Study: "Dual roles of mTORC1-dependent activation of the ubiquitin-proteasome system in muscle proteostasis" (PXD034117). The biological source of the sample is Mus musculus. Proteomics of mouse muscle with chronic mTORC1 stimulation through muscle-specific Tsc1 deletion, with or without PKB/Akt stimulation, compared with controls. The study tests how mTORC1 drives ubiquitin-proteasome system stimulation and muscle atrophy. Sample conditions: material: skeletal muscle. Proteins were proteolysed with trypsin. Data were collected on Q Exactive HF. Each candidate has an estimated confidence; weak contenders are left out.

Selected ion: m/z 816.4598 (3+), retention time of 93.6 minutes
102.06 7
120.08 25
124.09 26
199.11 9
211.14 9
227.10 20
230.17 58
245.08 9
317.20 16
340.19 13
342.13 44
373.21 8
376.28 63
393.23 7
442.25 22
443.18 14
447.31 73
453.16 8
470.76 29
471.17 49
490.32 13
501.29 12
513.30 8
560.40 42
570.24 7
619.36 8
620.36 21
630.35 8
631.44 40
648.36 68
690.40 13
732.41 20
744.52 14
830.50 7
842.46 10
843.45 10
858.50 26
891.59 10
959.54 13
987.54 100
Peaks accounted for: 102.06 (immonium E), 120.08 (immonium F), 199.11 (int(EP-CO)), 211.14 (int(PL)), 227.10 (int(EP)), 230.17 (cleaved tag), 245.08 (int(ED)), 317.20 (b1), 340.19 (int(PLE)), 342.13 (int(PED)), 376.28 (y1), 447.31 (y2), 471.17 (int(EPED)), 501.29 (b3), 560.40 (y3), 570.24 (int(PEDEV)), 620.36 (a4), 630.35 (b4-H2O), 631.44 (y4), 648.36 (b4), 744.52 (y5), 830.50 (a6), 858.50 (b6), 891.59 (y6), 959.54 (a7), 987.54 (b7)
Rank 1: [+229.1629]-SPSFPLEPEDEVFLAIAK[+229.1629]
Confidence in the match: 0.99
Molecular formula: C109[13C]8H181N21[15N]2O33; Error: +7.1 ppm; Share of listed intensity explained: 80%; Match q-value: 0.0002; Observed mass: 2446.358 Da; Order not shown by the fragments: P2-S3, P5-L6, P8-V12